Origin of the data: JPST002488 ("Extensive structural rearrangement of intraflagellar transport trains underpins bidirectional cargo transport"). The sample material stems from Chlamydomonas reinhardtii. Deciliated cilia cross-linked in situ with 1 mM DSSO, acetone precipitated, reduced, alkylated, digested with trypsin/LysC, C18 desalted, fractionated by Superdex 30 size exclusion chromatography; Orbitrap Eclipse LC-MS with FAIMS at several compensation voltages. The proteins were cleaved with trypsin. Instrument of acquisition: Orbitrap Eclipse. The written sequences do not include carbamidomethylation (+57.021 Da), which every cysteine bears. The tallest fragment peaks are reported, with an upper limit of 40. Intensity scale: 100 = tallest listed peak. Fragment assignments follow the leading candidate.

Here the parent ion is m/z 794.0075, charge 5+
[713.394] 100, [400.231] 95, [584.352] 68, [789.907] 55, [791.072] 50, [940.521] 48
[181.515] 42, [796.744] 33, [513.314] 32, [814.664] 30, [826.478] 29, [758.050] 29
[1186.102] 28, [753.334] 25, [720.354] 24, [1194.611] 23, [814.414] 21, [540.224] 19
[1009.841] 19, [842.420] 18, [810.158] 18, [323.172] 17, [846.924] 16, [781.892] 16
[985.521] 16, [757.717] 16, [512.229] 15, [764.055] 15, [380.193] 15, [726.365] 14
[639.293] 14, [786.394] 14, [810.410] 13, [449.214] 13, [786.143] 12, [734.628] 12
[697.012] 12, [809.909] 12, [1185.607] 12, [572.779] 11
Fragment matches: 400.231 -> y4, 513.314 -> y5 +L, 584.352 -> y6 +A, 713.394 -> y7 +E, 826.478 -> y8 +L, 940.521 -> y9 +N, 789.907 -> y15++, 1194.611 -> b24++, 796.744 -> b24+++, 572.779 -> b12-H2O++, 1185.607 -> b24-H2O++, 1186.102 -> b24-NH3++, 323.172 -> int. PPQ, 380.193 -> int. PPQG, 540.224 -> int. PPQGC, 639.293 -> int. PPQGCV
Candidates:
- QQDAAAHLAAANIQPVSHGSHALVPPQGCVNLEALPAGR | about even
Precursor neutral mass: 3965.001 Da